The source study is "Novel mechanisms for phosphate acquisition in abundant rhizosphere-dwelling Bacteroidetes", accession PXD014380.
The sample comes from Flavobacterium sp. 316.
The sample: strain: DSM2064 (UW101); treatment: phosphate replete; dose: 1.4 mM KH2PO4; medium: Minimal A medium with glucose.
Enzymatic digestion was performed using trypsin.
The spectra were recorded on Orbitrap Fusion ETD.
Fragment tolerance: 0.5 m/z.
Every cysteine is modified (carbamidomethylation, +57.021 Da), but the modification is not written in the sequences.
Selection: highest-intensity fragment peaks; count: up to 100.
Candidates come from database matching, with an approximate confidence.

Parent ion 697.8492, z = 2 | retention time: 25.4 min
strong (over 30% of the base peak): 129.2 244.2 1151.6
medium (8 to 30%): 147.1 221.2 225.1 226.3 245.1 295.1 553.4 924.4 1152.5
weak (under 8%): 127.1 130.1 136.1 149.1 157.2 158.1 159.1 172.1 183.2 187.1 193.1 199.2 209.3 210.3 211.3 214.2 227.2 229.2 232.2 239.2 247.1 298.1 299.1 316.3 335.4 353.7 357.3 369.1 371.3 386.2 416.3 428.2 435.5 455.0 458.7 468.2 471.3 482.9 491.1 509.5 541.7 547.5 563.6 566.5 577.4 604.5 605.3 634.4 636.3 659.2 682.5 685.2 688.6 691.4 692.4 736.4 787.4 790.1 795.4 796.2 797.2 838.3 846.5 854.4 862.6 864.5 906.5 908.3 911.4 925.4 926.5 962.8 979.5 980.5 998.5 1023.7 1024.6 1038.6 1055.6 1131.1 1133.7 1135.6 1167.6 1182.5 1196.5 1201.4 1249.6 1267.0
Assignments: 244.2 y2 | 129.2 y1-H2O | 1151.6 b10 | 1152.5 b10+i | 226.3 y2-H2O | 147.1 y1 | 979.5 b8 | 416.3 y4 | 1167.6 y10 | 736.4 b6 | 980.5 b8+i | 1038.6 y9 | 357.3 b3 | 1249.6 y11-NH3
Candidate sequences:
1) KVEIEHENGDPK	99%
Modifications: none
Precursor mass error: +0.1 ppm
Intensity explained: 41%
Bonds covered: 6 of 11
Residues the ladder does not order: K1-V2, I4-H6, E7-N8, G9-D10